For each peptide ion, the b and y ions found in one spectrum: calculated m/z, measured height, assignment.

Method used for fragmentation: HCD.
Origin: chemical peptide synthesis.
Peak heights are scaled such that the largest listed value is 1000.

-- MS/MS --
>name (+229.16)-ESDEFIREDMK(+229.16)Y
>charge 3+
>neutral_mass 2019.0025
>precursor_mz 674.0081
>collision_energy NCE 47
m/e,RA,ion
561.2718,1000,b3
690.3144,690,b4
359.2128,260,b1
837.3828,260,b5
670.3796,140,y3
446.2448,130,b2
539.3391,130,y2
675.8224,70,b9++
785.4065,50,y4
914.4491,50,y5
950.4669,50,b6
553.7876,20,b7++
730.3763,20,y9++
182.0812,10,y1
665.8550,10,y8++
741.3427,10,b10++

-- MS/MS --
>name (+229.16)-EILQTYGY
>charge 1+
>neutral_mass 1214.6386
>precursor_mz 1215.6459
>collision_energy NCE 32
m/e,RA,ion
713.4395,1000,b4
472.2969,880,b2
585.3809,870,b3
359.2128,670,b1
814.4872,580,b5
977.5505,210,b6
1034.5720,180,b7
239.1026,10,y2
402.1660,10,y3
631.2722,10,y5

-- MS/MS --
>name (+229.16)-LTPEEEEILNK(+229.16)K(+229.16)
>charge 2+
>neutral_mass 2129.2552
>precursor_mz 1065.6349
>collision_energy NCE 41
m/e,RA,ion
343.2543,1000,b1
444.3019,600,b2
376.2757,290,y1
847.5765,230,y3
733.5336,210,y2
960.6606,170,y4
1057.5251,170,b7
670.3973,100,b4
799.4399,90,b5
1073.7446,90,y5
928.4825,80,b6
1170.6091,60,b8
843.9875,40,y10++
1202.7872,40,y6
1283.6932,30,b9
666.4186,20,y7++
1686.9678,20,y10

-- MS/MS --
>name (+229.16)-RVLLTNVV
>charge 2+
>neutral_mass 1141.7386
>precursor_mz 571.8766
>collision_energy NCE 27
m/e,RA,ion
513.3371,1000,b7++
463.8029,400,b6++
926.5984,90,b6
217.1547,50,y2
812.5555,40,b5
406.7814,30,b5++
485.3397,30,b2
711.5079,30,b4
356.2576,20,b4++
432.2453,20,y4
598.4238,20,b3
1025.6669,20,b7
118.0863,10,y1
331.1976,10,y3
386.2713,10,b1

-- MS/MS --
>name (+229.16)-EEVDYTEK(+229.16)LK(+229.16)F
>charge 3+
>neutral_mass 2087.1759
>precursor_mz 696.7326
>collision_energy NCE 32
m/e,RA,ion
693.9235,1000,y7++
702.3508,650,b4
726.8848,180,b8++
497.3467,170,y4++
800.9712,170,y9++
488.2554,150,b2
865.4925,150,y10++
523.3442,130,y2
751.4370,130,y8++
783.4268,120,b9++
359.2128,110,b1
636.4282,90,y3
612.3918,80,y6++
1095.5044,80,b7
587.3238,60,b3
561.8680,30,y5++
1122.7288,30,y5
993.6861,20,y4
1223.7764,20,y6
1501.8667,20,y8

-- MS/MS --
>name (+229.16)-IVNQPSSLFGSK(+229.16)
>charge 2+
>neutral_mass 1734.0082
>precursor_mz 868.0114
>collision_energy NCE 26
m/e,RA,ion
868.5090,1000,b6
684.4242,30,b4
1051.5985,30,y8
343.2543,20,b1
442.3227,20,b2
556.3656,10,b3
1392.7684,10,y11

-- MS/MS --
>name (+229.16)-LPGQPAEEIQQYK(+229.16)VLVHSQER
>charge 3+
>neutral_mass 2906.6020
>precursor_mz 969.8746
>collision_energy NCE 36
m/e,RA,ion
343.2543,1000,b1
625.3871,333,b4
656.3110,262,y5
971.0460,262,b13++
175.1190,238,y1
868.4636,190,y7
755.3795,143,y6
967.5320,143,y8
519.2521,119,y4
1051.5621,95,b8
922.5195,71,b7
1283.1848,71,y20++
497.3285,48,b3
662.8986,48,y9++
744.4302,48,y10++
808.4595,48,y11++
872.4888,48,y12++
929.0308,48,y13++
993.5521,48,y14++
1164.6462,48,b9
1206.1477,48,y18++
1324.7898,48,y9
304.1616,24,y2
432.2201,24,y3
440.3070,24,b2
793.4769,24,b6
1077.1222,24,b15++
1093.5920,24,y16++
1487.8531,24,y10
1743.9703,24,y12

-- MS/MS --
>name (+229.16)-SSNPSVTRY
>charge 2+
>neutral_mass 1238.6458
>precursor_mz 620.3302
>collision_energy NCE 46
m/e,RA,ion
518.2772,1000,b3
702.3620,350,b5
404.2343,200,b2
722.3832,150,y6
317.2022,140,b1
615.3300,80,b4
801.4304,80,b6
923.4581,70,y8
338.1823,60,y2
439.2299,50,y3
529.7932,50,b8++
538.2984,30,y4
625.3304,30,y5
836.4261,30,y7
182.0812,20,y1

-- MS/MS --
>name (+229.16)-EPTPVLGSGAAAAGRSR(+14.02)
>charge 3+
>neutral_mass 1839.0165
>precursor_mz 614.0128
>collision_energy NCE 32
m/e,RA,ion
359.2128,1000,b1
741.4128,430,y16++
557.3132,320,b3
753.4344,280,b5
642.3625,150,y14++
544.3020,130,y12++
487.7599,110,y11++
351.7039,100,y7++
631.3634,90,y6
189.1346,80,y1
415.7332,80,y9++
560.3263,80,y5
316.1854,70,y6++
459.2492,70,y10++
489.2892,60,y4
702.4006,60,y7
387.2225,50,y8++
974.5126,50,y11
280.6668,40,y5++
276.1666,30,y2
826.4519,30,b16++
830.4591,30,y9
245.1482,20,y4++
456.2656,20,b2
692.8864,20,y15++
773.4377,20,y8
917.4911,20,y10
923.5400,20,b7
1087.5967,20,y12
1010.5720,10,b8
1138.6306,10,b10

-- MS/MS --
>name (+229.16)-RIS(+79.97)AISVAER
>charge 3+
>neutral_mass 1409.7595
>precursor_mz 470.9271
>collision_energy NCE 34
m/e,RA,ion
561.2991,1000,y5
175.1190,660,y1
375.1987,300,y3
193.6393,290,b1++
474.2671,270,y4
745.4203,210,y7
674.3832,180,y6
333.6805,120,b3++
425.7411,120,b5++
386.2713,90,b1
250.1813,70,b2++
304.1616,50,y2
554.3099,40,b8++
469.2571,30,b6++
369.1991,20,b4++
499.3554,20,b2
618.8312,20,b9++
237.6372,10,y4++
281.1532,10,y5++
518.7913,10,b7++

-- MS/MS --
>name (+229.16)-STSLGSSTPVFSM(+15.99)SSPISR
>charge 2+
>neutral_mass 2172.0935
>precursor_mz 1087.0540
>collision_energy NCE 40
m/e,RA,ion
505.2820,1000,b3
317.2022,630,b1
950.4992,630,b8
175.1190,600,y1
418.2499,580,b2
472.2878,520,y4
675.3875,480,b5
559.3198,450,y5
849.4515,450,b7
618.3660,440,b4
762.4195,410,b6
646.3519,300,y6
1146.6204,250,b10
262.1510,140,y2
1293.6888,90,b11
1047.5520,60,b9
375.2350,50,y3
1380.7208,50,b12
1911.9572,40,b17

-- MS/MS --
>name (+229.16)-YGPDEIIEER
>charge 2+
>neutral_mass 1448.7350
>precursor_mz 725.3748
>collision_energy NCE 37
m/e,RA,ion
791.3773,1000,b5
304.1616,940,y2
175.1190,840,y1
788.4149,710,y6
662.3347,680,b4
904.4614,610,b6
1057.5160,490,y9
393.2336,440,b1
450.2550,270,b2
659.3723,250,y5
1017.5454,210,b7
1146.5880,200,b8
1000.4946,190,y8
433.2041,90,y3
546.2882,90,y4
903.4418,90,y7
529.2617,50,y9++
547.3077,30,b3